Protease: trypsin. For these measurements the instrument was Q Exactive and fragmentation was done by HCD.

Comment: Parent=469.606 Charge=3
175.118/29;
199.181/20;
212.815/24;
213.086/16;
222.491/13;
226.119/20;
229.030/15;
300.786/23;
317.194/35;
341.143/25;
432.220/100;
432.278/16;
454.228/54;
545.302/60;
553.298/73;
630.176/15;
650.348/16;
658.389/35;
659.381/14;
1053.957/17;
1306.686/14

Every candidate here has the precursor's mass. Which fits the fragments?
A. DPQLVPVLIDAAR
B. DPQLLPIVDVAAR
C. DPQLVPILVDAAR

Result: A, DPQLVPVLIDAAR. Matched ions (b and y): 10 for A, 5 for B and 8 for C.

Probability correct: 0.99
Identified fragments: y4 at 432.220 | b5 at 553.298 | y5 at 545.302 | b4 at 454.228 | y6 at 658.389 | y3 at 317.194 | y1 at 175.118 | b3 at 341.143 | internal-PQ at 226.119 | b6 at 650.348 | b2 at 213.086